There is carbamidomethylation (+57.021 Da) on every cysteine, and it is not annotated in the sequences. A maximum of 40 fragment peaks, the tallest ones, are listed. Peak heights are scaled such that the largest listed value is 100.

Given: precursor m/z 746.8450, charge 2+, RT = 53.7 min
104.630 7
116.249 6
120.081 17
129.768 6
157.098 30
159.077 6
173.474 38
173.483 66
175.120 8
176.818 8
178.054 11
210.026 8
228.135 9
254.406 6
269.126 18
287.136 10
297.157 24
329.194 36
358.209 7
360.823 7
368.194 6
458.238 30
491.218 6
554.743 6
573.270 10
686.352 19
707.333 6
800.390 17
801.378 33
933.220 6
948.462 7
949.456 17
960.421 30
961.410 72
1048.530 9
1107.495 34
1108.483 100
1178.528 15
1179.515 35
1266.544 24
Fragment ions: 120.081 -> imm F, 157.098 -> b2, 175.120 -> y1, 228.135 -> b3, 287.136 -> internal-GASA, 297.157 -> b4-H2O, 329.194 -> y3, 368.194 -> b5-H2O, 458.238 -> y4, 800.390 -> y7, 960.421 -> y8, 1107.495 -> y9, 1178.528 -> y10
Peptide candidates: {"VGASAFCDLNEGPR": "99%"}
Elemental formula: C62H97N19O22S
Error: -1.5 ppm
Bond coverage: 9 of 13
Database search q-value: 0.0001
Protein's organism: Nitratidesulfovibrio vulgaris
Precursor neutral mass: 1491.675 Da
Order not fixed by the main ion series: V1-G2, D8-N10, G12-P13

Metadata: The sample analysed here came from Nitratidesulfovibrio vulgaris str. Hildenborough. Proteins were cut into peptides with trypsin. Spectra from Orbitrap Fusion, fragmentation method HCD.